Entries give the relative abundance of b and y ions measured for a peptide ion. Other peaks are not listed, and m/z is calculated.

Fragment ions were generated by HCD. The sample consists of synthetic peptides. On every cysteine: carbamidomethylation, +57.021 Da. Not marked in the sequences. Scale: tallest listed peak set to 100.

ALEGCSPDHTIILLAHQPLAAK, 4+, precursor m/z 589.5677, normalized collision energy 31
```text
[147.113] 51 (y1)
[185.128] 100 (b2)
[218.150] 27 (y2)
[289.187] 14 (y3)
[314.171] 4 (b3)
[371.193] 4 (b4)
[382.724] 32 (y7(2+))
[402.271] 1 (y4)
[418.243] 14 (y8(2+))
[474.785] 10 (y9(2+))
[484.201] 2 (b9(2+))
[499.324] 42 (y5)
[509.312] 3 (y14(3+))
[531.327] 17 (y10(2+))
[576.963] 2 (b16(3+))
[580.005] 17 (y16(3+))
[587.869] 7 (y11(2+))
[591.266] 2 (b11(2+))
[609.016] 7 (y17(3+))
[627.382] 21 (y6)
[647.808] 3 (b12(2+))
[681.367] 31 (y19(3+))
[694.935] 5 (y13(2+))
[704.350] 2 (b13(2+))
[724.381] 23 (y20(3+))
[763.464] 3 (y14(2+))
[764.441] 53 (y7)
[796.411] 1 (b15(2+))
[820.978] 2 (y15(2+))
[835.478] 22 (y8)
[864.941] 1 (b16(2+))
[869.504] 17 (y16(2+))
[913.020] 13 (y17(2+))
[948.562] 13 (y9)
[977.496] 3 (b18(2+))
[993.035] 5 (y18(2+))
[1021.546] 14 (y19(2+))
[1061.647] 10 (y10)
[1174.731] 6 (y11)
[1287.815] 1 (y12)
[1388.862] 3 (y13)
[1407.694] 8 (b13)
[1520.778] 1 (b14)
```

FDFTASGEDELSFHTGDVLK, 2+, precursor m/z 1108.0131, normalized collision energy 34
```text
[147.113] 38 (y1)
[260.197] 24 (y2)
[263.103] 100 (b2)
[359.265] 9 (y3)
[410.171] 27 (b3)
[511.219] 16 (b4)
[531.314] 19 (y5)
[632.361] 37 (y6)
[769.420] 44 (y7)
[916.489] 24 (y8)
[1003.521] 38 (y9)
[1116.605] 21 (y10)
[1245.647] 23 (y11)
[1360.674] 29 (y12)
[1546.738] 25 (y14)
[1633.770] 24 (y15)
[1704.807] 17 (y16)
```

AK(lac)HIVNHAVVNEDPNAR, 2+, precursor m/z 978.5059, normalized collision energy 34
```text
[409.219] 40 (b3)
[457.252] 100 (y4)
[522.303] 13 (b4)
[621.372] 11 (b5)
[842.929] 9 (y15(2+))
[1013.501] 13 (y9)
[1084.538] 9 (y10)
[1221.597] 23 (y11)
[1335.640] 9 (y12)
[1434.708] 14 (y13)
```

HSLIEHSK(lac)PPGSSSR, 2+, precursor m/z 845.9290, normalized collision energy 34
```text
[175.119] 38 (y1)
[225.098] 55 (b2)
[338.182] 36 (b3)
[451.266] 25 (b4)
[493.237] 40 (y5)
[551.288] 41 (b9(2+))
[556.278] 58 (y10(2+))
[687.342] 100 (y7)
[717.368] 19 (b6)
[974.490] 36 (y9)
[1111.549] 29 (y10)
[1240.592] 58 (y11)
```

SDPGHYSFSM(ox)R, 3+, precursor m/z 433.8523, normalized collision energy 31
```text
[175.119] 100 (y1)
[203.066] 44 (b2)
[205.097] 13 (y3(2+))
[278.631] 2 (y4(2+))
[322.147] 7 (y5(2+))
[322.154] 7 (y2)
[409.186] 11 (y3)
[472.208] 13 (y7(2+))
[500.719] 8 (y8(2+))
[549.245] 68 (y9(2+))
[556.255] 12 (y4)
[563.219] 2 (b10(2+))
[643.287] 31 (y5)
[806.350] 25 (y6)
[943.409] 1 (y7)
[1000.431] 1 (y8)
```

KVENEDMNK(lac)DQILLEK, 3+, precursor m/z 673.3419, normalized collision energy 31
```text
[147.113] 78 (y1)
[228.171] 14 (b2)
[251.665] 1 (y4(2+))
[276.155] 43 (y2)
[308.207] 2 (y5(2+))
[357.213] 19 (b3)
[358.167] 8 (b6(2+))
[389.239] 72 (y3)
[471.256] 9 (b4)
[502.324] 66 (y4)
[529.808] 9 (y8(2+))
[580.766] 35 (b9(2+))
[586.830] 1 (y9(2+))
[600.299] 17 (b5)
[615.408] 34 (y5)
[638.280] 4 (b10(2+))
[702.309] 10 (b11(2+))
[715.326] 57 (b6)
[743.466] 35 (y6)
[758.851] 8 (b12(2+))
[774.385] 17 (y12(2+))
[815.393] 3 (b13(2+))
[846.366] 25 (b7)
[858.493] 100 (y7)
[936.456] 3 (b15(2+))
[945.462] 1 (y15(2+))
[960.409] 22 (b8)
[1058.609] 20 (y8)
[1160.525] 1 (b9)
[1172.652] 8 (y9)
[1275.552] 5 (b10)
[1403.611] 4 (b11)
[1629.779] 2 (b13)
```

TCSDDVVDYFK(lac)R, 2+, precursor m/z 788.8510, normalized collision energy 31
```text
[175.119] 74 (y1)
[375.235] 29 (y2)
[450.235] 6 (y6(2+))
[522.303] 40 (y3)
[557.282] 8 (y8(2+))
[678.240] 1 (b6)
[685.367] 73 (y4)
[701.795] 1 (b11(2+))
[800.394] 100 (y5)
[899.462] 100 (y6)
[998.531] 45 (y7)
[1113.557] 21 (y8)
[1228.584] 30 (y9)
[1315.616] 97 (y10)
[1475.647] 1 (y11)
```

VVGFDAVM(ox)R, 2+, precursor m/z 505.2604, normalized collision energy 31
```text
[175.119] 24 (y1)
[199.144] 56 (b2)
[256.166] 14 (b3)
[322.154] 3 (y2)
[377.681] 2 (y6(2+))
[403.234] 2 (b4)
[421.223] 7 (y3)
[455.726] 3 (y8(2+))
[492.260] 22 (y4)
[589.298] 1 (b6)
[607.287] 27 (y5)
[688.366] 1 (b7)
[754.355] 9 (y6)
[811.377] 100 (y7)
[910.445] 15 (y8)
```

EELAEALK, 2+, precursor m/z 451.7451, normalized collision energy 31
```text
[147.113] 39 (y1)
[259.092] 14 (b2)
[260.197] 20 (y2)
[266.160] 2 (y5(2+))
[322.703] 13 (y6(2+))
[331.234] 40 (y3)
[372.177] 2 (b3)
[460.277] 48 (y4)
[531.314] 100 (y5)
[644.398] 53 (y6)
[756.377] 1 (b7)
[773.440] 5 (y7)
```

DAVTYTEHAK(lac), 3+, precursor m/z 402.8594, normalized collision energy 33
```text
[110.071] 25 (y1(2+))
[187.071] 52 (b2)
[214.119] 2 (y3(2+))
[286.140] 3 (b3)
[329.164] 5 (y5(2+))
[387.187] 1 (b4)
[410.695] 12 (y6(2+))
[461.219] 7 (y7(2+))
[556.273] 23 (y4)
[657.320] 100 (y5)
[820.384] 43 (y6)
[921.431] 31 (y7)
```

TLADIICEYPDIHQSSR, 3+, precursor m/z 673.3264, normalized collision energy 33
```text
[175.119] 20 (y1)
[215.139] 55 (b2)
[286.176] 8 (b3)
[307.654] 4 (y5(2+))
[349.183] 9 (y3)
[364.196] 8 (y6(2+))
[401.203] 23 (b4)
[470.236] 24 (y8(2+))
[477.242] 17 (y4)
[551.767] 12 (y9(2+))
[614.300] 21 (y5)
[616.289] 5 (y10(2+))
[696.304] 17 (y11(2+))
[727.385] 24 (y6)
[752.846] 7 (y12(2+))
[842.411] 7 (y7)
[866.902] 4 (y14(2+))
[922.430] 4 (b16(2+))
[939.464] 100 (y8)
[1102.528] 27 (y9)
[1231.570] 20 (y10)
[1391.601] 30 (y11)
[1504.685] 6 (y12)
```

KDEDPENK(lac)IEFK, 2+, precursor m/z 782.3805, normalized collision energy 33
```text
[147.113] 25 (y1)
[244.129] 20 (b2)
[294.181] 39 (y2)
[373.172] 13 (b3)
[423.224] 18 (y3)
[488.199] 58 (b4)
[514.730] 12 (b8(2+))
[536.308] 13 (y4)
[538.785] 6 (y8(2+))
[714.294] 7 (b6)
[736.424] 10 (y5)
[828.337] 6 (b7)
[850.467] 12 (y6)
[1028.453] 15 (b8)
[1076.562] 100 (y8)
[1141.537] 13 (b9)
[1191.589] 10 (y9)
[1270.580] 17 (b10)
[1320.632] 12 (y10)
[1417.648] 3 (b11)
[1435.659] 22 (y11)
```

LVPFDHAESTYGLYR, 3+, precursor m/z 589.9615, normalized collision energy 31
```text
[175.119] 25 (y1)
[213.160] 40 (b2)
[336.179] 5 (y5(2+))
[338.182] 11 (y2)
[386.703] 1 (y6(2+))
[451.266] 6 (y3)
[455.227] 1 (b8(2+))
[508.288] 46 (y4)
[530.259] 1 (y9(2+))
[549.267] 1 (b10(2+))
[598.788] 21 (y10(2+))
[656.302] 11 (y11(2+))
[671.351] 27 (y5)
[729.836] 15 (y12(2+))
[772.399] 16 (y6)
[778.362] 100 (y13(2+))
[780.404] 3 (b7)
[827.897] 3 (y14(2+))
[859.431] 23 (y7)
[988.473] 23 (y8)
[996.479] 1 (b9)
[1059.510] 19 (y9)
[1196.569] 6 (y10)
[1311.596] 3 (y11)
```